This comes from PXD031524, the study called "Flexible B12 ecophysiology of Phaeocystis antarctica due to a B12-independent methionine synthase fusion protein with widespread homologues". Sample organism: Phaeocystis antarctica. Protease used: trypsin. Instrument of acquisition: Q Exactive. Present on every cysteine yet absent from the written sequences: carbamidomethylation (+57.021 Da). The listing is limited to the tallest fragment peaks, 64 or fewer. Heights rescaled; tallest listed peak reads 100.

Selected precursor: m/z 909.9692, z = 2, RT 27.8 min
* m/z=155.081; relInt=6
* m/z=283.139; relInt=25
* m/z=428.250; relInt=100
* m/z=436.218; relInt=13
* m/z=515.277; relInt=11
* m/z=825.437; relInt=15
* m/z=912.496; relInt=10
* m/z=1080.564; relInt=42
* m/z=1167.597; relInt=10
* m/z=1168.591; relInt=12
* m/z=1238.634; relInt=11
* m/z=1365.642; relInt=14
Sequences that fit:
#1 LGPGQQASPASPAAASPPSK: 90%
Modifications: none
Precursor mass error: -1.8 ppm
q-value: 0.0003
From protein: Serine/threonine-protein phosphatase (PANT1444_LOCUS1931, A0A7S0DZG5)
Protein's organism: Phaeocystis antarctica
Measured neutral mass: 1817.924 Da
Order not fixed by the main ion series: L1-Q6, P9-S11, P12-A15, P17-K20
Peaks accounted for: 155.08 = internal-GP, 283.14 = internal-PGQ, 428.25 = y4, 436.22 = b5-NH3, 515.28 = y5, 825.44 = y9, 1080.56 = y12, 1167.60 = y13, 1168.59 = y13 isotope, 1238.63 = y14